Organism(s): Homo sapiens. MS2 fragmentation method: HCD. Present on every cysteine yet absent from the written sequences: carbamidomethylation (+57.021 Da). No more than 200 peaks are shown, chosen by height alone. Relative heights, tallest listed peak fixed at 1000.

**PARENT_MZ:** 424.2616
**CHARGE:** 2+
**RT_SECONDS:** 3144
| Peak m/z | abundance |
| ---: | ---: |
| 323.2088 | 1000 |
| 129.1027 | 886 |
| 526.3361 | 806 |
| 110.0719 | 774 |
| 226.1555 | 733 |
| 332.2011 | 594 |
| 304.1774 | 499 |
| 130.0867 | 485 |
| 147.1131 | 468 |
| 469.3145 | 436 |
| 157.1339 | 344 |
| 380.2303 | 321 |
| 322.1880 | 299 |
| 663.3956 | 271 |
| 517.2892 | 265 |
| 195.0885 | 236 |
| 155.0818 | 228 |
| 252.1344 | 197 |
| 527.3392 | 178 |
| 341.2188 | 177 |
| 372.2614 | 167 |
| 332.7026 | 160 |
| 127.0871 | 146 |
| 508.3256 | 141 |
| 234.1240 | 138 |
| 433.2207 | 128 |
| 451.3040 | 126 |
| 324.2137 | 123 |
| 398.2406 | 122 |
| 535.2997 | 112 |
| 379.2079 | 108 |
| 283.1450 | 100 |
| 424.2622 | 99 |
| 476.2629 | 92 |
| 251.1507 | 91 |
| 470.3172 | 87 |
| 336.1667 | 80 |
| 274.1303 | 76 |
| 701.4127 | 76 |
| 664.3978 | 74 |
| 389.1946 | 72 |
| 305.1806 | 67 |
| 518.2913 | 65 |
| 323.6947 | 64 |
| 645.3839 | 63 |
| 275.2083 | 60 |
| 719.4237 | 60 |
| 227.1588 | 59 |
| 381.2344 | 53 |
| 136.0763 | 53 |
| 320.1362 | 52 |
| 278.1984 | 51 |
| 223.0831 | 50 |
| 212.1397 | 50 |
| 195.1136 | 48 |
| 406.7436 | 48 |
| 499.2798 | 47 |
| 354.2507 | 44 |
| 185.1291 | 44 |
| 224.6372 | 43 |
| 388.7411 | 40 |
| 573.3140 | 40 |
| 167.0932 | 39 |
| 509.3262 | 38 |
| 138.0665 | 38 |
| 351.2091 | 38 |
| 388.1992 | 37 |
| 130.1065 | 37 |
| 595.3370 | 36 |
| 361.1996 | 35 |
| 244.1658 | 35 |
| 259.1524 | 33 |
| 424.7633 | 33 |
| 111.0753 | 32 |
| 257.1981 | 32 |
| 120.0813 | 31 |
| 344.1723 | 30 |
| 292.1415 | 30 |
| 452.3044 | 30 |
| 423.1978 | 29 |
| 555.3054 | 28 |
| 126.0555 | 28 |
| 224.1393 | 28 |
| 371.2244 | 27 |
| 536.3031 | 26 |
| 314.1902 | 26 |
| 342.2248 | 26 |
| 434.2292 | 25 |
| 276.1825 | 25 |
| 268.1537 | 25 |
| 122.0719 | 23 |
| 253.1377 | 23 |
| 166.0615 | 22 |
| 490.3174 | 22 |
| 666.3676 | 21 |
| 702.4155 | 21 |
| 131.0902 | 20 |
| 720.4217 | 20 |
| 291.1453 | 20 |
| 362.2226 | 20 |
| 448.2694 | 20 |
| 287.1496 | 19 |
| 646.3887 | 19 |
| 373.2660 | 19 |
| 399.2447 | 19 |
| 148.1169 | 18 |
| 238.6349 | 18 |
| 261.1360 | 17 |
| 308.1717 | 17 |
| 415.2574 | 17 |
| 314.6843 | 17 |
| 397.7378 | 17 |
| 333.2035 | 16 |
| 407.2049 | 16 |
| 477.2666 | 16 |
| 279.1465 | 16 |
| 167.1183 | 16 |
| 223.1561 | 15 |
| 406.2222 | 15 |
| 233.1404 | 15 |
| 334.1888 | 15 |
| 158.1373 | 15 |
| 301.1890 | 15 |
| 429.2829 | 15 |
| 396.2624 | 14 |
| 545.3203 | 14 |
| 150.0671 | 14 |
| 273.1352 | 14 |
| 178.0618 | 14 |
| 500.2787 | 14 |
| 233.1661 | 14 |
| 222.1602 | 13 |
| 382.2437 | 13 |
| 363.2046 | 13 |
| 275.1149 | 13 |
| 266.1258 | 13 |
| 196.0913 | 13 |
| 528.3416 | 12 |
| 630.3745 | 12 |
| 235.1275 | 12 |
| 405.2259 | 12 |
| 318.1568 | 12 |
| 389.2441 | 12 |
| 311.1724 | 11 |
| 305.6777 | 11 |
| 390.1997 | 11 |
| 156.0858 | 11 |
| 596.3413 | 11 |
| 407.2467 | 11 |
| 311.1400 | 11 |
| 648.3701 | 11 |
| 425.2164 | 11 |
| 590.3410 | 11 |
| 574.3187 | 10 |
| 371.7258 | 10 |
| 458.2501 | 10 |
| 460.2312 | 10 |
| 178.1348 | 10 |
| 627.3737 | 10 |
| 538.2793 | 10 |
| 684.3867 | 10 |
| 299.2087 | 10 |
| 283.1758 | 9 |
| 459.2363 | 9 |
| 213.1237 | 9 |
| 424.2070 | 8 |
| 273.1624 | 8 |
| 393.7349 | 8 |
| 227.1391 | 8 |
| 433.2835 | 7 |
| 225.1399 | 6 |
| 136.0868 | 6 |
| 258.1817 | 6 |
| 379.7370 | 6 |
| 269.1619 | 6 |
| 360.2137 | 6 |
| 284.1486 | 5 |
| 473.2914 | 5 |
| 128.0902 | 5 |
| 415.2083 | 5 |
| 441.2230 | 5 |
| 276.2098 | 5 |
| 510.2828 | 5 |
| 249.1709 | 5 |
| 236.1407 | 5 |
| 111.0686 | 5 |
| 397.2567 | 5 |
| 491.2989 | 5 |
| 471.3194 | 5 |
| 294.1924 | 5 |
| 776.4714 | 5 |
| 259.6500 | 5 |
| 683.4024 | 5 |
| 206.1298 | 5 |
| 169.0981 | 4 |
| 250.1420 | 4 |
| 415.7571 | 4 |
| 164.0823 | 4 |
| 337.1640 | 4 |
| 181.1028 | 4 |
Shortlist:
  ALHGPPKK - 99%
Modifications: none; Formula: C39H66N12O9; Calculated monoisotopic mass: 846.5076 Da; Matched intensity: 77%; Measured neutral mass: 846.509 Da; Residues the ladder does not order: none
Peaks accounted for: 110.07 is imm. H | 111.08 is imm. H iso1 | 127.09 is int. GP-CO | 128.09 is int. GP-CO iso1 | 129.10 is y1-H2O | 130.09 is y1-NH3 | 130.11 is y1-H2O iso1 | 131.09 is y1-NH3 iso1 | 147.11 is y1 | 148.12 is y1 iso1 | 155.08 is int. GP | 156.09 is int. GP iso1 | 157.13 is a2 | 158.14 is a2 iso1 | 167.09 is int. HG-CO | 167.12 is b2-H2O | 181.10 is b4-H2O^2+ | 185.13 is b2 | 195.09 is int. HG | 195.11 is int. PP | 196.09 is int. HG iso1 | 223.16 is int. LH-CO | 226.16 is int. PK | 227.16 is int. PK iso1 | 238.63 is b5^2+ | 251.15 is int. LH | 252.13 is int. GPP | 253.14 is int. GPP iso1 | 257.20 is y2-H2O | 258.18 is y2-NH3 | 275.21 is y2 | 276.21 is y2 iso1 | 292.14 is int. HGP | 294.19 is a3 | 304.18 is b3-H2O | 305.18 is b3-H2O iso1 | 308.17 is int. LHG | 322.19 is b3 | 323.21 is int. PPK | 324.21 is int. PPK iso1 | 332.20 is y6^2+ | 332.70 is y6^2+ iso1 | 333.20 is y6^2+ iso2 | 351.21 is b7^2+ | 354.25 is y3-H2O | 361.20 is b4-H2O | 372.26 is y3 | 373.27 is y3 iso1 | 379.21 is b4 | 380.23 is y7-NH3^2+ | 388.74 is y7^2+ | 389.19 is int. HGPP | 389.24 is y7^2+ iso1 | 390.20 is int. HGPP iso1 | 405.23 is int. LHGP | 415.26 is p-H2O^2+ | 415.76 is p-H2O^2+ iso1 | 424.26 is p^2+ | 424.76 is p^2+ iso1 | 448.27 is a5 | 451.30 is y4-H2O | 452.30 is y4-H2O iso1 | 458.25 is b5-H2O | 469.31 is y4 | 470.32 is y4 iso1 | 471.32 is y4 iso2 | 476.26 is b5 | 477.27 is b5 iso1 | 526.34 is y5 | 527.34 is y5 iso1 | 528.34 is y5 iso2 | 545.32 is a6 | 555.31 is b6-H2O | 573.31 is b6 | 574.32 is b6 iso1 | 663.40 is y6 | 664.40 is y6 iso1 | 683.40 is b7-H2O | 684.39 is b7-NH3 | 701.41 is b7 | 702.42 is b7 iso1